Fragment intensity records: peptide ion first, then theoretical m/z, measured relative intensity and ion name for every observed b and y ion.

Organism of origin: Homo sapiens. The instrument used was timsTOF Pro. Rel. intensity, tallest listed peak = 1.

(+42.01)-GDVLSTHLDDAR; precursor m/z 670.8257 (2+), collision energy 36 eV
314.135: 0.80 "b3", 514.251: 0.91 "b5", 589.294: 1.00 "y5", 726.353: 0.82 "y6", 752.357: 0.80 "b7", 827.401: 0.53 "y7", 914.433: 0.96 "y8", 1027.517: 0.66 "y9",
1095.495: 0.54 "b10"

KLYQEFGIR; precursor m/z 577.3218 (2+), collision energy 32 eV
405.250: 0.58 "b3", 492.293: 0.61 "y4", 621.336: 1.00 "y5", 749.394: 0.71 "y6", 912.457: 0.60 "y7", 1025.542: 0.52 "y8"

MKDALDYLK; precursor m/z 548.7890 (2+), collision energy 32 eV
260.197: 0.64 "y2", 375.170: 0.29 "b3", 423.260: 0.46 "y3", 538.287: 0.38 "y4", 651.371: 0.89 "y5", 674.318: 0.30 "b6", 722.408: 0.39 "y6", 837.435: 1.00 "y7",
965.530: 0.47 "y8"